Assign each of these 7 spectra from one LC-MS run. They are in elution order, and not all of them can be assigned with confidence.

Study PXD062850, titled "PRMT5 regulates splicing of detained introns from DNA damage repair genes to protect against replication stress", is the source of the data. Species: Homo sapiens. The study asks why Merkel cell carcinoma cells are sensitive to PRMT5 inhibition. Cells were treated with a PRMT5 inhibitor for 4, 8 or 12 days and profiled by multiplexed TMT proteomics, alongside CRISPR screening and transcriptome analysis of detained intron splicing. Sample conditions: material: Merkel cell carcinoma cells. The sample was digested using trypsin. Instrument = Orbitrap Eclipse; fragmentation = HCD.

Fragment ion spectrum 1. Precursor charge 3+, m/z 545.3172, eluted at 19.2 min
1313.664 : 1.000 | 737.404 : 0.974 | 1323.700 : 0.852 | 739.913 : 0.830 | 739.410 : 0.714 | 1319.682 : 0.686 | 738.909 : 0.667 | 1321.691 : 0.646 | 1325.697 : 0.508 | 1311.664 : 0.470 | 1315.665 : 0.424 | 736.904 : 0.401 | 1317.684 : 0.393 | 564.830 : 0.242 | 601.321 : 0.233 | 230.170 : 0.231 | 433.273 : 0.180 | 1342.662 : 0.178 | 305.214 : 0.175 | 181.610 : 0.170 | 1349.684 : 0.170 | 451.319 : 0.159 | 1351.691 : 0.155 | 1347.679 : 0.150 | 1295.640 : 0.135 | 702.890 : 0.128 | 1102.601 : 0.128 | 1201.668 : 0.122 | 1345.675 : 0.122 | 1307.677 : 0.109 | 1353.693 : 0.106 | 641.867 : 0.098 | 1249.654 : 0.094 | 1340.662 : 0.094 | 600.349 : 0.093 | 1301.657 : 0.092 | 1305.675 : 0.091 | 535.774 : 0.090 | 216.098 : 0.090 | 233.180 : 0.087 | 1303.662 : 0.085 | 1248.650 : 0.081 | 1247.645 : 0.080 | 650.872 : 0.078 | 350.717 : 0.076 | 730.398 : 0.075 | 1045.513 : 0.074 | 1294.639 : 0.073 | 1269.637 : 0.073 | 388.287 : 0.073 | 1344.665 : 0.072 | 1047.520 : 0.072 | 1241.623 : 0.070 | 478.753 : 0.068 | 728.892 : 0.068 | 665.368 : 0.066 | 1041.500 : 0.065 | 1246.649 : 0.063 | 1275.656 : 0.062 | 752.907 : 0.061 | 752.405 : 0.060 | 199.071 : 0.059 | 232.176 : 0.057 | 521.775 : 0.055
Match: no peptide assigned

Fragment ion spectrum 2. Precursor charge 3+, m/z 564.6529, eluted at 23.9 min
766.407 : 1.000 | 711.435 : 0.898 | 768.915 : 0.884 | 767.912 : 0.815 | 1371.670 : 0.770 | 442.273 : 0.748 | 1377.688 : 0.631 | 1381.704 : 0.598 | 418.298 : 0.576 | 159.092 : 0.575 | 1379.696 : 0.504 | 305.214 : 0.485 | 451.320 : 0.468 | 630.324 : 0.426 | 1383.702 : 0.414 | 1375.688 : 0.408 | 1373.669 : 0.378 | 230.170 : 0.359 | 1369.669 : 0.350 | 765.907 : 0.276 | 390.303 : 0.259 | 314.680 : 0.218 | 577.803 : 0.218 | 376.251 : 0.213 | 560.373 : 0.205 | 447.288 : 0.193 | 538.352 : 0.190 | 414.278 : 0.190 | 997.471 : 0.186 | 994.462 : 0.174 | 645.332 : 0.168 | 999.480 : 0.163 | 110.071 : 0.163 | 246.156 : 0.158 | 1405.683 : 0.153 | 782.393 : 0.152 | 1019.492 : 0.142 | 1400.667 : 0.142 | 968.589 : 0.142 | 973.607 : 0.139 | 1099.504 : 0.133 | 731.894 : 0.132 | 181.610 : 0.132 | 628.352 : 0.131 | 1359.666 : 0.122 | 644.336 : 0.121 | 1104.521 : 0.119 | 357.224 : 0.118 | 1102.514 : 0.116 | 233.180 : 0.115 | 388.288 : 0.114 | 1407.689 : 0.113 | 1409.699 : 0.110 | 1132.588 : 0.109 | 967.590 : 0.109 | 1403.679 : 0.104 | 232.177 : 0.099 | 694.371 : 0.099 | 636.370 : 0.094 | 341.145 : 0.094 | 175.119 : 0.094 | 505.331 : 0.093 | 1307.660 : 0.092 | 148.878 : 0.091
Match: [+304.2071]-AAIISAEGDSK[+304.2071] and a sodium ion in place of a proton (+21.982 Da), position not fixed by the fragments - low, 40%
Peak identities:
766.407 : 1.000 [?] | 711.435 : 0.898 [?] | 768.915 : 0.884 [?] | 767.912 : 0.815 [?] | 1371.670 : 0.770 [?] | 442.273 : 0.748 [?] | 1377.688 : 0.631 [?] | 1381.704 : 0.598 [?] | 418.298 : 0.576 [?] | 159.092 : 0.575 [?] | 1379.696 : 0.504 [?] | 305.214 : 0.485 [cleaved tag] | 451.320 : 0.468 [y1] | 630.324 : 0.426 [?] | 1383.702 : 0.414 [?] | 1375.688 : 0.408 [?] | 1373.669 : 0.378 [?] | 230.170 : 0.359 [?] | 1369.669 : 0.350 [?] | 765.907 : 0.276 [?] | 390.303 : 0.259 [?] | 314.680 : 0.218 [?] | 577.803 : 0.218 [?] | 376.251 : 0.213 [b1] | 560.373 : 0.205 [b3] | 447.288 : 0.193 [b2] | 538.352 : 0.190 [y2] | 414.278 : 0.190 [?] | 997.471 : 0.186 [?] | 994.462 : 0.174 [?] | 645.332 : 0.168 [?] | 999.480 : 0.163 [?] | 110.071 : 0.163 [?] | 246.156 : 0.158 [?] | 1405.683 : 0.153 [?] | 782.393 : 0.152 [?] | 1019.492 : 0.142 [y7] | 1400.667 : 0.142 [?] | 968.589 : 0.142 [?] | 973.607 : 0.139 [?] | 1099.504 : 0.133 [?] | 731.894 : 0.132 [?] | 181.610 : 0.132 [?] | 628.352 : 0.131 [?] | 1359.666 : 0.122 [?] | 644.336 : 0.121 [?] | 1104.521 : 0.119 [?] | 357.224 : 0.118 [?] | 1102.514 : 0.116 [?] | 233.180 : 0.115 [?] | 388.288 : 0.114 [?] | 1407.689 : 0.113 [?] | 1409.699 : 0.110 [?] | 1132.588 : 0.109 [y8] | 967.590 : 0.109 [?] | 1403.679 : 0.104 [?] | 232.177 : 0.099 [?] | 694.371 : 0.099 [?] | 636.370 : 0.094 [?] | 341.145 : 0.094 [?] | 175.119 : 0.094 [?] | 505.331 : 0.093 [?] | 1307.660 : 0.092 [?] | 148.878 : 0.091 [?]

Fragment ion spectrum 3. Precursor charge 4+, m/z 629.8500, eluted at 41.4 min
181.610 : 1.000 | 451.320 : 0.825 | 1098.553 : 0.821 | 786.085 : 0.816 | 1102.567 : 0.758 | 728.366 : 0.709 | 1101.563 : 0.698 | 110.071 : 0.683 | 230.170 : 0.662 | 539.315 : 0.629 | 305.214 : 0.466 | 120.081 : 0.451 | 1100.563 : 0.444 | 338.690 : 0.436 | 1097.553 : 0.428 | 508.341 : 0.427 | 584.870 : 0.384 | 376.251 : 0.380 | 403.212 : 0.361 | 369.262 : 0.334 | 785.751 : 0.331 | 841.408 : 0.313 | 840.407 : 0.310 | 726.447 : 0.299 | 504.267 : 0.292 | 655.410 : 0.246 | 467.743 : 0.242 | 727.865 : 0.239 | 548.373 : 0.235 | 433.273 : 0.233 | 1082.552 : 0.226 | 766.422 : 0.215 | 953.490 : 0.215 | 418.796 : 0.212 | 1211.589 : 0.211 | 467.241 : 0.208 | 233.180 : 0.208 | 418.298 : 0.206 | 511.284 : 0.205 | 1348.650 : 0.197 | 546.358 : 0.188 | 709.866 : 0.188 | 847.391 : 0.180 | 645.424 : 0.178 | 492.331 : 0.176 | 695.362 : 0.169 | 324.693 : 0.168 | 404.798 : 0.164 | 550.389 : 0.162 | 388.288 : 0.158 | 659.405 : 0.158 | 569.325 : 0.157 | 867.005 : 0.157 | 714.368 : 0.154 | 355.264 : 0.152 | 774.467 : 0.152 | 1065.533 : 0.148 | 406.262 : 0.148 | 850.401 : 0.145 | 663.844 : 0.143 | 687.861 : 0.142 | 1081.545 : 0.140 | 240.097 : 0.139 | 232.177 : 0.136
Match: [+304.2071]-K[+304.2071]VFANPEDC[+57.0215]VAFGK[+304.2071], carrying a sodium ion in place of a proton (+21.982 Da) at an undetermined site - fairly high, 90%
Protein: Microsomal glutathione S-transferase 1 (MGST1, P10620)
Location: 42-55
Taxon: Homo sapiens
Peak identities:
181.610 : 1.000 [?] | 451.320 : 0.825 [y1] | 1098.553 : 0.821 [?] | 786.085 : 0.816 [?] | 1102.567 : 0.758 [?] | 728.366 : 0.709 [?] | 1101.563 : 0.698 [?] | 110.071 : 0.683 [?] | 230.170 : 0.662 [?] | 539.315 : 0.629 [?] | 305.214 : 0.466 [cleaved tag] | 120.081 : 0.451 [imm F] | 1100.563 : 0.444 [?] | 338.690 : 0.436 [?] | 1097.553 : 0.428 [?] | 508.341 : 0.427 [y2] | 584.870 : 0.384 [b5^2] | 376.251 : 0.380 [?] | 403.212 : 0.361 [?] | 369.262 : 0.334 [b1^2] | 785.751 : 0.331 [?] | 841.408 : 0.313 [?] | 840.407 : 0.310 [?] | 726.447 : 0.299 [y4] | 504.267 : 0.292 [?] | 655.410 : 0.246 [y3] | 467.743 : 0.242 [?] | 727.865 : 0.239 [?] | 548.373 : 0.235 [?] | 433.273 : 0.233 [?] | 1082.552 : 0.226 [?] | 766.422 : 0.215 [b8^2] | 953.490 : 0.215 [?] | 418.796 : 0.212 [b2^2] | 1211.589 : 0.211 [?] | 467.241 : 0.208 [?] | 233.180 : 0.208 [?] | 418.298 : 0.206 [?] | 511.284 : 0.205 [?] | 1348.650 : 0.197 [y9] | 546.358 : 0.188 [?] | 709.866 : 0.188 [?] | 847.391 : 0.180 [?] | 645.424 : 0.178 [?] | 492.331 : 0.176 [b3^2] | 695.362 : 0.169 [?] | 324.693 : 0.168 [?] | 404.798 : 0.164 [?] | 550.389 : 0.162 [?] | 388.288 : 0.158 [?] | 659.405 : 0.158 [?] | 569.325 : 0.157 [?] | 867.005 : 0.157 [?] | 714.368 : 0.154 [?] | 355.264 : 0.152 [?] | 774.467 : 0.152 [?] | 1065.533 : 0.148 [?] | 406.262 : 0.148 [?] | 850.401 : 0.145 [?] | 663.844 : 0.143 [?] | 687.861 : 0.142 [?] | 1081.545 : 0.140 [?] | 240.097 : 0.139 [?] | 232.177 : 0.136 [?]

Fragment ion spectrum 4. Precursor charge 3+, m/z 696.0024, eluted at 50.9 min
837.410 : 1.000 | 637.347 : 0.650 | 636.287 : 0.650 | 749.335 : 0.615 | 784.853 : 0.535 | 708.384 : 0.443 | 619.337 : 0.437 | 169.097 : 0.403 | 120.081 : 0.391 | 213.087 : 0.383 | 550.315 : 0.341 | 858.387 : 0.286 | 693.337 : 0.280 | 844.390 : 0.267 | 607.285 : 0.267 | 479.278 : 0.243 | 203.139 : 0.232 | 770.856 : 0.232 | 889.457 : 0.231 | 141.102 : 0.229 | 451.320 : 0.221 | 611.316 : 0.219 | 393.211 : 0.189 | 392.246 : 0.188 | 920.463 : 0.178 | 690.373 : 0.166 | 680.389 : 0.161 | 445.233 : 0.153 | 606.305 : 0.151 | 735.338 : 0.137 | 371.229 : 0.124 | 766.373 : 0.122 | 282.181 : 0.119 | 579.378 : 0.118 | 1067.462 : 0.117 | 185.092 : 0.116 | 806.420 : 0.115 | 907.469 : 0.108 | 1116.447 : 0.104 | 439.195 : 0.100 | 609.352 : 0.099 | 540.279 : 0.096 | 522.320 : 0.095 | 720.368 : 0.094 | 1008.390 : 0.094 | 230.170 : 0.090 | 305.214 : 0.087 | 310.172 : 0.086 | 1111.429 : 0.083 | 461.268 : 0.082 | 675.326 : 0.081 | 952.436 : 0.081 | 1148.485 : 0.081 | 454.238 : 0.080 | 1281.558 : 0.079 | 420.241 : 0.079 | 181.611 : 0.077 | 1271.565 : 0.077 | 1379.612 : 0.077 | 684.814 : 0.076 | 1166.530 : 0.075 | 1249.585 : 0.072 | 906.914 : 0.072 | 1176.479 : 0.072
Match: none found

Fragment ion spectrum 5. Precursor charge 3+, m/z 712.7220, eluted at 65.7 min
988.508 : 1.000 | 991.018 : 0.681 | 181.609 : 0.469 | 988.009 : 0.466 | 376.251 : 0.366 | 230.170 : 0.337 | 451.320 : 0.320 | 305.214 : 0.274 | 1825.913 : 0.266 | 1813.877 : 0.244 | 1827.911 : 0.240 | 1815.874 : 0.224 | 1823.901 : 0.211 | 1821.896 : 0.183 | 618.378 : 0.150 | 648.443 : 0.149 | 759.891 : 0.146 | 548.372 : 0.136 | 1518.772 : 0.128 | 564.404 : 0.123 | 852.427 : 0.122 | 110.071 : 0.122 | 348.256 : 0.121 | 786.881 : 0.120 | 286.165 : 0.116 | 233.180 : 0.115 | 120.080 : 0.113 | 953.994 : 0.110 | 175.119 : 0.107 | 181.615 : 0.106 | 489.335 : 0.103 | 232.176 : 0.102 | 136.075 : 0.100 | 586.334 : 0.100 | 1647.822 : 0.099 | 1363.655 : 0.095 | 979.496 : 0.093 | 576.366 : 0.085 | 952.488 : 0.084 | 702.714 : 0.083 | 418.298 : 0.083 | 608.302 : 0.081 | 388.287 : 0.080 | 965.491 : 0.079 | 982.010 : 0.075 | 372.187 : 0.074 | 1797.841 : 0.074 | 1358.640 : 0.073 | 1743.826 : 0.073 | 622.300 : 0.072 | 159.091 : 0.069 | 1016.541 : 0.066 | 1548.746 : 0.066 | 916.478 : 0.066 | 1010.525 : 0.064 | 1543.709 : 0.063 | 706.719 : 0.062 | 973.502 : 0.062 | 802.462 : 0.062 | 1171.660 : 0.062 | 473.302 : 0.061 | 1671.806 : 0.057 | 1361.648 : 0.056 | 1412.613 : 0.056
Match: [+304.2071]-AIESMEQQLSELK[+304.2071] and a sodium ion in place of a proton (+21.982 Da), position not fixed by the fragments - fairly high, 90%
Protein: Nucleoprotein TPR (TPR, P12270)
Location: 1025-1037
Taxon: Homo sapiens
Peak identities:
988.508 : 1.000 [?] | 991.018 : 0.681 [?] | 181.609 : 0.469 [?] | 988.009 : 0.466 [?] | 376.251 : 0.366 [b1] | 230.170 : 0.337 [?] | 451.320 : 0.320 [y1] | 305.214 : 0.274 [cleaved tag] | 1825.913 : 0.266 [?] | 1813.877 : 0.244 [?] | 1827.911 : 0.240 [?] | 1815.874 : 0.224 [?] | 1823.901 : 0.211 [?] | 1821.896 : 0.183 [?] | 618.378 : 0.150 [b3] | 648.443 : 0.149 [?] | 759.891 : 0.146 [y10^2] | 548.372 : 0.136 [?] | 1518.772 : 0.128 [y10] | 564.404 : 0.123 [y2] | 852.427 : 0.122 [?] | 110.071 : 0.122 [?] | 348.256 : 0.121 [a1] | 786.881 : 0.120 [?] | 286.165 : 0.116 [?] | 233.180 : 0.115 [?] | 120.080 : 0.113 [?] | 953.994 : 0.110 [?] | 175.119 : 0.107 [?] | 181.615 : 0.106 [?] | 489.335 : 0.103 [b2] | 232.176 : 0.102 [?] | 136.075 : 0.100 [?] | 586.334 : 0.100 [y7^2] | 1647.822 : 0.099 [y11] | 1363.655 : 0.095 [?] | 979.496 : 0.093 [?] | 576.366 : 0.085 [?] | 952.488 : 0.084 [?] | 702.714 : 0.083 [?] | 418.298 : 0.083 [?] | 608.302 : 0.081 [?] | 388.287 : 0.080 [?] | 965.491 : 0.079 [b6] | 982.010 : 0.075 [?] | 372.187 : 0.074 [?] | 1797.841 : 0.074 [?] | 1358.640 : 0.073 [?] | 1743.826 : 0.073 [?] | 622.300 : 0.072 [?] | 159.091 : 0.069 [?] | 1016.541 : 0.066 [?] | 1548.746 : 0.066 [?] | 916.478 : 0.066 [?] | 1010.525 : 0.064 [?] | 1543.709 : 0.063 [?] | 706.719 : 0.062 [precursor-18^3] | 973.502 : 0.062 [?] | 802.462 : 0.062 [y4] | 1171.660 : 0.062 [y7] | 473.302 : 0.061 [?] | 1671.806 : 0.057 [?] | 1361.648 : 0.056 [?] | 1412.613 : 0.056 [?]

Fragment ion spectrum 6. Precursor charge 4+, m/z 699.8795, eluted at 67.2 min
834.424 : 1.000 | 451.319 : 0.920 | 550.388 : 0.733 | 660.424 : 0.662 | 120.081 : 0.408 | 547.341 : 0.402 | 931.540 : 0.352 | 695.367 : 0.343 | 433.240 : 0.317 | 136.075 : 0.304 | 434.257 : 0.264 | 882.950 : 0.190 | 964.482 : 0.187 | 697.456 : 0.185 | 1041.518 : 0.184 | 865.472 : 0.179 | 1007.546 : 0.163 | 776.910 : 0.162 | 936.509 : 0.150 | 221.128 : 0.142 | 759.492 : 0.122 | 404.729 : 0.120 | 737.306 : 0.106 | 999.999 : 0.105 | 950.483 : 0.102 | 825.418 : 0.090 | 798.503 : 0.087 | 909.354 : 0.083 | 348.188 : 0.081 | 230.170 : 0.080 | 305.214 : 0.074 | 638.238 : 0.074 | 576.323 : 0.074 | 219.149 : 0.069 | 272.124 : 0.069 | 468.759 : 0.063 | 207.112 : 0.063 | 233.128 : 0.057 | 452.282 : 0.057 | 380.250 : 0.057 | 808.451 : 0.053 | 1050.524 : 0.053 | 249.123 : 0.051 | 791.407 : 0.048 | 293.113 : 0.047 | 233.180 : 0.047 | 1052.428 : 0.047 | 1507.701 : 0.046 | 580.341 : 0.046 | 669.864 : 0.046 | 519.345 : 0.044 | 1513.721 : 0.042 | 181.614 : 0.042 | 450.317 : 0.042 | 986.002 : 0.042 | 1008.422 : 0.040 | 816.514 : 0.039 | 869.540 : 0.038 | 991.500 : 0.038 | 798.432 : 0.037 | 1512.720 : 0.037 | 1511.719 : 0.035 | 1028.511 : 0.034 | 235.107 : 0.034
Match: [+304.2071]-EILVGDVGQTVDDPYATFVK[+304.2071], carrying a sodium ion in place of a proton (+21.982 Da) at an undetermined site - fairly high, 90%
Protein: Cofilin-1 (CFL1, P23528)
Location: 54-73
Taxon: Homo sapiens
Peak identities:
834.424 : 1.000 [?] | 451.319 : 0.920 [y1] | 550.388 : 0.733 [y2] | 660.424 : 0.662 [b3] | 120.081 : 0.408 [imm F] | 547.341 : 0.402 [b2] | 931.540 : 0.352 [b6] | 695.367 : 0.343 [?] | 433.240 : 0.317 [?] | 136.075 : 0.304 [imm Y] | 434.257 : 0.264 [b1] | 882.950 : 0.190 [?] | 964.482 : 0.187 [?] | 697.456 : 0.185 [y3] | 1041.518 : 0.184 [?] | 865.472 : 0.179 [?] | 1007.546 : 0.163 [?] | 776.910 : 0.162 [?] | 936.509 : 0.150 [?] | 221.128 : 0.142 [internal TF-28] | 759.492 : 0.122 [b4] | 404.729 : 0.120 [?] | 737.306 : 0.106 [?] | 999.999 : 0.105 [?] | 950.483 : 0.102 [?] | 825.418 : 0.090 [?] | 798.503 : 0.087 [y4] | 909.354 : 0.083 [?] | 348.188 : 0.081 [?] | 230.170 : 0.080 [?] | 305.214 : 0.074 [cleaved tag] | 638.238 : 0.074 [?] | 576.323 : 0.074 [?] | 219.149 : 0.069 [?] | 272.124 : 0.069 [internal VGD] | 468.759 : 0.063 [?] | 207.112 : 0.063 [internal YA-28] | 233.128 : 0.057 [?] | 452.282 : 0.057 [?] | 380.250 : 0.057 [?] | 808.451 : 0.053 [?] | 1050.524 : 0.053 [?] | 249.123 : 0.051 [internal TF] | 791.407 : 0.048 [y11^2] | 293.113 : 0.047 [?] | 233.180 : 0.047 [?] | 1052.428 : 0.047 [?] | 1507.701 : 0.046 [?] | 580.341 : 0.046 [?] | 669.864 : 0.046 [?] | 519.345 : 0.044 [a2] | 1513.721 : 0.042 [?] | 181.614 : 0.042 [?] | 450.317 : 0.042 [?] | 986.002 : 0.042 [?] | 1008.422 : 0.040 [?] | 816.514 : 0.039 [b5] | 869.540 : 0.038 [y5] | 991.500 : 0.038 [?] | 798.432 : 0.037 [?] | 1512.720 : 0.037 [?] | 1511.719 : 0.035 [?] | 1028.511 : 0.034 [?] | 235.107 : 0.034 [internal YA]

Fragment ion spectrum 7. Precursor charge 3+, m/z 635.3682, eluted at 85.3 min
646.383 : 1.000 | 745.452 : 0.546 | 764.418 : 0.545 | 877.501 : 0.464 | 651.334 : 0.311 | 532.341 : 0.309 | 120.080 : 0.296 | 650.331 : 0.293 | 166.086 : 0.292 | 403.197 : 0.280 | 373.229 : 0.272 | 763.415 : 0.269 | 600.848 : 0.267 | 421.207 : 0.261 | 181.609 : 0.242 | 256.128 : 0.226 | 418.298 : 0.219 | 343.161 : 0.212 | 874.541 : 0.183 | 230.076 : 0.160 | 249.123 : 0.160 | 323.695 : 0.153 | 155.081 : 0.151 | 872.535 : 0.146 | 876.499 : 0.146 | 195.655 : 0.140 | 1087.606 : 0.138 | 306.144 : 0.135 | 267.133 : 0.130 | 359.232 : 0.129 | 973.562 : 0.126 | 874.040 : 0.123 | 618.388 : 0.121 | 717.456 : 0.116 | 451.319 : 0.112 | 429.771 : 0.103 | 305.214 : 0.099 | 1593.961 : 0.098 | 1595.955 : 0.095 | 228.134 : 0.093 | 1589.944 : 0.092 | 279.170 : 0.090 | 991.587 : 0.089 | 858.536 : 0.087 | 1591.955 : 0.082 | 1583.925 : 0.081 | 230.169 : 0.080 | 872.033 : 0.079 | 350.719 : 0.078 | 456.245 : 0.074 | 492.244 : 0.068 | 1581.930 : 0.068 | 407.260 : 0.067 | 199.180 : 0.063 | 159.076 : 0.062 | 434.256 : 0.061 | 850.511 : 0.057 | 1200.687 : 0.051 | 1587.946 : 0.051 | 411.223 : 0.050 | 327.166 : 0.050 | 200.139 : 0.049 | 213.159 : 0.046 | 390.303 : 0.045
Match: [+304.2071]-INNVIDNLIVAPGTF - high, 99%
Calculated monoisotopic mass: 1903.0740 Da
Cleavages seen: 12 of 14
Protein: Interleukin enhancer-binding factor 2 (ILF2, Q12905)
Location: 81-95
Taxon: Homo sapiens
Specificity: one end was not made by the enzyme
Residues the ladder does not order: I9-V10, P12-G13
Peak identities:
646.383 : 1.000 [b3] | 745.452 : 0.546 [b4] | 764.418 : 0.545 [?] | 877.501 : 0.464 [?] | 651.334 : 0.311 [?] | 532.341 : 0.309 [b2] | 120.080 : 0.296 [imm F] | 650.331 : 0.293 [?] | 166.086 : 0.292 [y1] | 403.197 : 0.280 [y4-18] | 373.229 : 0.272 [?] | 763.415 : 0.269 [?] | 600.848 : 0.267 [?] | 421.207 : 0.261 [y4] | 181.609 : 0.242 [?] | 256.128 : 0.226 [internal PGT] | 418.298 : 0.219 [b1] | 343.161 : 0.212 [internal IDN] | 874.541 : 0.183 [?] | 230.076 : 0.160 [?] | 249.123 : 0.160 [y2-18] | 323.695 : 0.153 [?] | 155.081 : 0.151 [?] | 872.535 : 0.146 [?] | 876.499 : 0.146 [?] | 195.655 : 0.140 [?] | 1087.606 : 0.138 [b7] | 306.144 : 0.135 [y3-18] | 267.133 : 0.130 [y2] | 359.232 : 0.129 [?] | 973.562 : 0.126 [b6] | 874.040 : 0.123 [?] | 618.388 : 0.121 [a3] | 717.456 : 0.116 [a4] | 451.319 : 0.112 [?] | 429.771 : 0.103 [?] | 305.214 : 0.099 [cleaved tag] | 1593.961 : 0.098 [?] | 1595.955 : 0.095 [?] | 228.134 : 0.093 [?] | 1589.944 : 0.092 [?] | 279.170 : 0.090 [?] | 991.587 : 0.089 [?] | 858.536 : 0.087 [b5] | 1591.955 : 0.082 [?] | 1583.925 : 0.081 [?] | 230.169 : 0.080 [?] | 872.033 : 0.079 [?] | 350.719 : 0.078 [?] | 456.245 : 0.074 [internal IDNL] | 492.244 : 0.068 [y5] | 1581.930 : 0.068 [?] | 407.260 : 0.067 [?] | 199.180 : 0.063 [?] | 159.076 : 0.062 [?] | 434.256 : 0.061 [?] | 850.511 : 0.057 [?] | 1200.687 : 0.051 [b8] | 1587.946 : 0.051 [?] | 411.223 : 0.050 [?] | 327.166 : 0.050 [internal APGT] | 200.139 : 0.049 [?] | 213.159 : 0.046 [?] | 390.303 : 0.045 [a1]